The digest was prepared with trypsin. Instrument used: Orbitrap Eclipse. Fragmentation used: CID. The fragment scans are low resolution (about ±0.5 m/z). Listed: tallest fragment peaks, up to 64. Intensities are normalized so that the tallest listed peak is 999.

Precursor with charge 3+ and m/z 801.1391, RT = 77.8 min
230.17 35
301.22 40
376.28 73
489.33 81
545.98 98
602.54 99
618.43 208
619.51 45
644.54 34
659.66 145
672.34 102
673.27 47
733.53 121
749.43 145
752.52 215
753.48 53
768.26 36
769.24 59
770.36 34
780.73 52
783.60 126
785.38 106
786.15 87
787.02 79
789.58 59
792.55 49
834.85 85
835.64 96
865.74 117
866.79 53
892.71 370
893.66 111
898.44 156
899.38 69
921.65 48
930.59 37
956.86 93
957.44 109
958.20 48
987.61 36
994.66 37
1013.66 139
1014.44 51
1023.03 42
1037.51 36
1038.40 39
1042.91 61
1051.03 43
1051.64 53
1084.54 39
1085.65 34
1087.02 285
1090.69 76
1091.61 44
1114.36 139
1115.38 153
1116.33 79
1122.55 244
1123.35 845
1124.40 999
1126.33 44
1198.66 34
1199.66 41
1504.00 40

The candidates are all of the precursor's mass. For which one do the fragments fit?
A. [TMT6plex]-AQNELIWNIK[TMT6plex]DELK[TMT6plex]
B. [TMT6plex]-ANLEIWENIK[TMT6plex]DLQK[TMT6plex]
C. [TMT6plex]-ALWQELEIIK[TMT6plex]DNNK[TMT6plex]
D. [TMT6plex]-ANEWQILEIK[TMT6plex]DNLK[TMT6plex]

Answer: A ([TMT6plex]-AQNELIWNIK[TMT6plex]DELK[TMT6plex]).

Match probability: 0.99
Fragment assignments:
mz,ion
892.71,b11++
752.52,y8++
618.43,y3
898.44,b6
659.66,y7++
1013.66,b13++
733.53,y4
865.74,y10++
957.44,b12++
785.38,b5
672.34,b4
602.54,y6++
545.98,y5++
834.85,b10++
489.33,y2
1090.69,y5
376.28,y1
899.38,b6 iso1
673.27,b4 iso1
619.51,y3 iso1
1091.61,y5 iso1
1051.03,y13++
1504.00,y8
301.22,b1
1084.54,b7
1198.66,b8
1085.65,b7 iso1